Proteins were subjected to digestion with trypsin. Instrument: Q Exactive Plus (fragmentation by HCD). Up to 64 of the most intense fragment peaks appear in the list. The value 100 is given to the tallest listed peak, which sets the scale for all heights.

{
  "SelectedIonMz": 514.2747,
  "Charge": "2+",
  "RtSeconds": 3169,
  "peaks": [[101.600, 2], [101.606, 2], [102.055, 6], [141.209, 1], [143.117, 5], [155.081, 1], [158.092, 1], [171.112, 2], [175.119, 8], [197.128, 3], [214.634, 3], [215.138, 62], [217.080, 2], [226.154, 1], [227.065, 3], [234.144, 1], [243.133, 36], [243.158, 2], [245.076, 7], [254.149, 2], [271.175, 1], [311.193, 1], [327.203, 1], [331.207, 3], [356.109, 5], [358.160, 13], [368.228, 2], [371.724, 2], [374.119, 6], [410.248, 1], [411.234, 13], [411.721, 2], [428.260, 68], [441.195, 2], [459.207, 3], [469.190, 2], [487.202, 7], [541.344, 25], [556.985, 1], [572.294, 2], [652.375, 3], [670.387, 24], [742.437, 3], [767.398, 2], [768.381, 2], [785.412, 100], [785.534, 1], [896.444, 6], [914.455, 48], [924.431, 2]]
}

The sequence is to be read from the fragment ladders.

With m/z 514.2747 and charge 2+, the precursor has a neutral mass of 1026.535 Da.

The y-ion series, read from the C-terminus, with a start of 19.018 (water plus a proton):
y1 175.119: +156.101 = R
y ion 331.207: +156.088 = a gap (could be R, or G + V, in either order)
y ion 428.260: +97.053 = P
y ion 541.344: +113.084 = L/I
y ion 670.387: +129.043 = E
y ion 785.412: +115.025 = D
y ion 914.455: +129.043 = E
Mass difference, last y ion to MH+: 113.09 = L/I

We read the b series from the N-terminus, starting from a proton (1.007):
b2 243.133: +242.126 = a gap (could be E + L/I, or K + N, in either order)
b3 358.160: +115.027 = D
b4 487.202: +129.042 = E

So far the sequence reads LEDELP{156.088}R, with masses in place of the unread parts. Mass does not tell L from I, so L stands for either.

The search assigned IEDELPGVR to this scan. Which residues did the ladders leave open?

156.088 Da is GV, whose residues add up to 156.090.
The peptide's calculated mass is 1026.535 Da.

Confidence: confident, 99%
Interpreted peaks: 102.055 -> immonium E, 155.081 -> internal-PG, 158.092 -> y1-NH3, 175.119 -> y1, 214.634 -> y4 2+, 215.138 -> a2, 217.080 -> internal-ED-CO, 227.065 -> internal-ED-H2O, 243.133 -> b2, 245.076 -> internal-ED, 254.149 -> internal-PGV, 271.175 -> y5 2+, 331.207 -> y3, 356.109 -> internal-EDE-H2O, 358.160 -> b3, 374.119 -> internal-EDE, 410.248 -> y4-H2O, 411.234 -> y4-NH3, 428.260 -> y4, 459.207 -> a4, 469.190 -> b4-H2O, 487.202 -> b4, 541.344 -> y5, 652.375 -> y6-H2O, 670.387 -> y6, 767.398 -> y7-H2O, 768.381 -> y7-NH3, 785.412 -> y7, 896.444 -> y8-H2O, 914.455 -> y8